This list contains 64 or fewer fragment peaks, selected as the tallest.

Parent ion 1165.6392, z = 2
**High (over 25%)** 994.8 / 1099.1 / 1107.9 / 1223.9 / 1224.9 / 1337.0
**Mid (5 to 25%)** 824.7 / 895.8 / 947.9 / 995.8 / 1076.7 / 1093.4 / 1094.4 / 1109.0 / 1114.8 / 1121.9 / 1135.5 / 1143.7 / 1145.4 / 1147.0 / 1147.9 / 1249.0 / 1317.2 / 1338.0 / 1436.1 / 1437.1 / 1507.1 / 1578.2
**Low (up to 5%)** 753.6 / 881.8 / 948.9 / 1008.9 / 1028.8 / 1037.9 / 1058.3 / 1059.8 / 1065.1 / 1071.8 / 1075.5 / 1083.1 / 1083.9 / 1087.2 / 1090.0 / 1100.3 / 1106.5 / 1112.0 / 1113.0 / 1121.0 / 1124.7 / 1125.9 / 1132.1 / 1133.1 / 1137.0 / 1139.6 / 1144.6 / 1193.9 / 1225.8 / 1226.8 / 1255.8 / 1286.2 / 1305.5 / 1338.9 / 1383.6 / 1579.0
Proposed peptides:
* GADAVLLIAAVLPDQDLLYMTK (very likely, 90%)
Mods: none
Elemental formula: C106H176N24O32S
Calculated monoisotopic mass: 2329.2603 Da
Mass error: +1.5 ppm
Intensity explained: 59%
Backbone bonds with an ion: 5 of 21
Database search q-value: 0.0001
Order not shown by the fragments: G1-I8, P13-K22
Identified fragments: 753.6 -> b8 | 824.7 -> b9 | 895.8 -> b10 | 994.8 -> b11 | 995.8 -> b11 iso1 | 1090.0 -> b12-H2O | 1107.9 -> b12 | 1109.0 -> b12 iso1 | 1223.9 -> y10 | 1224.9 -> y10 iso1 | 1337.0 -> y11 | 1338.0 -> y11 iso1 | 1436.1 -> y12 | 1437.1 -> y12 iso1 | 1507.1 -> y13 | 1578.2 -> y14 | 1579.0 -> y14 iso1

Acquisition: Species sampled: Selaginella moellendorffii. Sample details: run type: fraction series; material: green tissue; extract: native protein extract, size exclusion chromatography; fraction: SEC fraction 26. Protein digestion was performed with trypsin. Spectra from Orbitrap Fusion Lumos. Fragments were measured at unit resolution, so match them within 0.5 m/z.